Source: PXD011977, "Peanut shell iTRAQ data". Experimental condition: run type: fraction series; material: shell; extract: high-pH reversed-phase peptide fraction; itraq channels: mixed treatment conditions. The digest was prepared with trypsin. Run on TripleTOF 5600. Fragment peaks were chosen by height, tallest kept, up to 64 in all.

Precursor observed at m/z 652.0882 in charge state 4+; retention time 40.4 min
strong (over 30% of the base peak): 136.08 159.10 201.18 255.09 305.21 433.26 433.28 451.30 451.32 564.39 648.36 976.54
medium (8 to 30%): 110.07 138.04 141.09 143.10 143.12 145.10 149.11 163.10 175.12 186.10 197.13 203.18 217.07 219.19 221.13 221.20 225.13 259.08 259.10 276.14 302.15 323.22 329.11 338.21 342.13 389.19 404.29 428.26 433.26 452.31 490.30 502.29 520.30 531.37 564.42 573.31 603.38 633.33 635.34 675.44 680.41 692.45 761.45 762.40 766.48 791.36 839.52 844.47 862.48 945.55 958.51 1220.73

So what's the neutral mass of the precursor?
It comes to 2604.324 Da, via (m/z − 1.00728) × 4.

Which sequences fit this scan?
[iTRAQ8plex]-QSQITNPFGSSDVTFQLK[iTRAQ8plex] [almost certain]

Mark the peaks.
[(451.32, "y(1)"), (564.39, "y(2)"), (692.45, "y(3)"), (839.52, "y(4)"), (433.26, "b(1)"), (520.30, "b(2)"), (648.36, "b(3)"), (761.45, "b(4)"), (862.48, "b(5)"), (976.54, "b(6)"), (675.44, "y(3)-NH3"), (338.21, "y(3)-NH3^2"), (502.29, "b(2)-H2O"), (844.47, "b(5)-H2O"), (958.51, "b(6)-H2O"), (302.15, "int(PFG)"), (305.21, "intact tag")]

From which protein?
PWWP domain-containing protein (Ahy_A05g023441, A0A445D3X3), residues 786 to 803 (shared; other genes: 1).

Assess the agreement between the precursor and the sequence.
Theoretical m/z 652.1075; mass error -29.6 ppm.

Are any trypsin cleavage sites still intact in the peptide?
It has none.